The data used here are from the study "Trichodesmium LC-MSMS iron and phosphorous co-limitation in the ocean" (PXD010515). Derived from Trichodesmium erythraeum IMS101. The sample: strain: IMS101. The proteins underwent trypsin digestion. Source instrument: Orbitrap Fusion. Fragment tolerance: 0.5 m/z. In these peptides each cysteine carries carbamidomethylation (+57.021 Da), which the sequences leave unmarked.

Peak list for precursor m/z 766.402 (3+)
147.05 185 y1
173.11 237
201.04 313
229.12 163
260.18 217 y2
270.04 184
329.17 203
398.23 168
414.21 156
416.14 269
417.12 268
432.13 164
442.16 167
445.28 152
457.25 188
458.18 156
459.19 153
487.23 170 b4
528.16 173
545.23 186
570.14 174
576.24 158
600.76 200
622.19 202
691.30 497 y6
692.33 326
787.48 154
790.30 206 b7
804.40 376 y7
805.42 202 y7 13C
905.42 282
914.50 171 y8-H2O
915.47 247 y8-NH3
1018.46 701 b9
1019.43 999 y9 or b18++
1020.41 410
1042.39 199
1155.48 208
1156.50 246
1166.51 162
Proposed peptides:
* LPIYSDTIDFISQLSQTDLK, 0.90
Chemical formula: C104H165N23O35
Monoisotopic mass: 2296.1838 Da
Matched intensity: 40%
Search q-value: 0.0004
Protein: HAD-superfamily hydrolase, subfamily IA, variant 3 (Tery_1995, Q113S9)
Protein positions: 91-110